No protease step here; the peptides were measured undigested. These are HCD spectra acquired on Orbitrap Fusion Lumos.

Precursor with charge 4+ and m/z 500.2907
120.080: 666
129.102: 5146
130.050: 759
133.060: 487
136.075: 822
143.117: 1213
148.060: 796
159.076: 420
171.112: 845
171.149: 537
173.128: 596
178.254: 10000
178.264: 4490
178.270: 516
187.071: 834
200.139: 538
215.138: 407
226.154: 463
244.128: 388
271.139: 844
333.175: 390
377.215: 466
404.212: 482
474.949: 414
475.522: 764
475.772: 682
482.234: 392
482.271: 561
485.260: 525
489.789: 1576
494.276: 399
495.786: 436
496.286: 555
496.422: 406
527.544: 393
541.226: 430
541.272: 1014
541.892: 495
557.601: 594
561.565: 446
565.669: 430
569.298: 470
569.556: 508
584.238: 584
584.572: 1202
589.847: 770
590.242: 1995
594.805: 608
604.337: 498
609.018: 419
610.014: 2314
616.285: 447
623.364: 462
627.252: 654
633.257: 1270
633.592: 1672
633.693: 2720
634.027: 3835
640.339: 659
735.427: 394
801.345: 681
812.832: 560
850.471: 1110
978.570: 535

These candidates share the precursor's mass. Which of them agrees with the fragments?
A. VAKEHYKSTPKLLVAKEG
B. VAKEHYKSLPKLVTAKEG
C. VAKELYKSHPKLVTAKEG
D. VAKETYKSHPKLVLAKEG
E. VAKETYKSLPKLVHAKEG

The answer is E, VAKETYKSLPKLVHAKEG.

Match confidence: confident, 99%
Assignments: 136.075 [immonium Y]; 143.117 [a2]; 171.112 [b2]; 187.071 [y2-H2O]; 271.139 [y5 2+]; 333.175 [y3]; 377.215 [y7 2+]; 404.212 [y4]; 475.522 [y17 4+]; 475.772 [y17 4+ 13C]; 489.789 [y9 2+]; 495.786 [precursor-H2O 4+]; 541.272 [y5]; 589.847 [y11 2+]; 610.014 [y16 3+]; 623.364 [b11 2+]; 633.693 [y17 3+]; 634.027 [y17 3+ 13C]; 640.339 [y6]; 735.427 [y13 2+]; 850.471 [y15 2+]; 978.570 [y9]